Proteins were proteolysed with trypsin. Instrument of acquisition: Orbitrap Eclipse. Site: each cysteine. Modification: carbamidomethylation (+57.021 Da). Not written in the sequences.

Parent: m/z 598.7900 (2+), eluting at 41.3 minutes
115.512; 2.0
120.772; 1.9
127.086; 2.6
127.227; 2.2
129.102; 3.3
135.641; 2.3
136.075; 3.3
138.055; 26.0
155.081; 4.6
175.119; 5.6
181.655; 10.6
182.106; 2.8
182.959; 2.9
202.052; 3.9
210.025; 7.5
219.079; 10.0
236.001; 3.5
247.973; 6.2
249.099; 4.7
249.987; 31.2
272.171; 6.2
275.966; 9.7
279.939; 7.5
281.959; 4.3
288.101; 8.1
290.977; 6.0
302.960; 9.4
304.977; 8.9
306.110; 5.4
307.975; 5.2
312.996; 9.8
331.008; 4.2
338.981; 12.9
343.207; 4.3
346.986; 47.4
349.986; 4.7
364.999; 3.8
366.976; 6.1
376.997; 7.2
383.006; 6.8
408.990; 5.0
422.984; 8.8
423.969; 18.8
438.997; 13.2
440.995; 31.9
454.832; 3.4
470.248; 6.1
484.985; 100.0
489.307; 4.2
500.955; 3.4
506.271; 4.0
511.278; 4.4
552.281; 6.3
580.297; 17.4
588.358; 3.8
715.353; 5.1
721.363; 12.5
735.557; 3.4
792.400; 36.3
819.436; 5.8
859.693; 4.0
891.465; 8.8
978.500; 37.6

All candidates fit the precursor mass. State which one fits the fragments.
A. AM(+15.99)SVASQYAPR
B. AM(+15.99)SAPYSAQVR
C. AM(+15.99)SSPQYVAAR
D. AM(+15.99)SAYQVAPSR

A: AM(+15.99)SVASQYAPR.

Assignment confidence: 0.99
Marked peaks:
m/z 136.075: immonium Y
m/z 155.081: b2-CH4SO
m/z 175.119: y1
m/z 219.079: b2
m/z 272.171: y2
m/z 288.101: b3-H2O
m/z 306.110: b3
m/z 343.207: y3
m/z 506.271: y4
m/z 721.363: y6
m/z 792.400: y7
m/z 891.465: y8
m/z 978.500: y9